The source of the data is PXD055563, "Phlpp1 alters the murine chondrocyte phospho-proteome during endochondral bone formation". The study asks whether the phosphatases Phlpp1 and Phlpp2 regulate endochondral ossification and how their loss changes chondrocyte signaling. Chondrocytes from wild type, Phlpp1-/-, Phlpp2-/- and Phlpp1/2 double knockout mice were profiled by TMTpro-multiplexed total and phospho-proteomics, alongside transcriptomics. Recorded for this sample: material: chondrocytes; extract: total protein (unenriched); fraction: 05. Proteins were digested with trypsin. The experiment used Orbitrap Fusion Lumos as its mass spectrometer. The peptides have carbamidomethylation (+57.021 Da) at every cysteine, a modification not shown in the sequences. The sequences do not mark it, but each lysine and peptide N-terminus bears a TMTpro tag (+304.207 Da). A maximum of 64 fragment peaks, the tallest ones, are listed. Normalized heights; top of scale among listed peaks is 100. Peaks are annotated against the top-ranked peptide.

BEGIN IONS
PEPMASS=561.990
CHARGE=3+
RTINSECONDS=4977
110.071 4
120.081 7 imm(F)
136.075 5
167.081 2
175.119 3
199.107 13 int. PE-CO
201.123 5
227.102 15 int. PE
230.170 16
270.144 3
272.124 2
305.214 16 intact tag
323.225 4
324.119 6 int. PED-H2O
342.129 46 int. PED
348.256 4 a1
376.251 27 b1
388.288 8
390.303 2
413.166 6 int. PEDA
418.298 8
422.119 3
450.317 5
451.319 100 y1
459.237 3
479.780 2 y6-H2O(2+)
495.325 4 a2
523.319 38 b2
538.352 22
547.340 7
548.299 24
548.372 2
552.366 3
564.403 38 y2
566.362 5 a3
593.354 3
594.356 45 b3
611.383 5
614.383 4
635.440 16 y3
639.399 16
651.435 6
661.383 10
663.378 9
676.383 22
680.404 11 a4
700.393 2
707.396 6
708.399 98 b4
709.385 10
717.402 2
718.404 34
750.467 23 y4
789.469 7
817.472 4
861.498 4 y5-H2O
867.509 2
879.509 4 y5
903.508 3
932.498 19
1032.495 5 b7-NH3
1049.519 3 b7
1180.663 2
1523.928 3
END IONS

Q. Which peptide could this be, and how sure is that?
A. AFANPEDALK 0.99
Probably mixed in: IEELNQSLK, 3+, precursor 561.34. Ions: 547.340 (b2) | 651.435 (y3) | 676.383 (b3) | 789.469 (b4) | 903.508 (b5)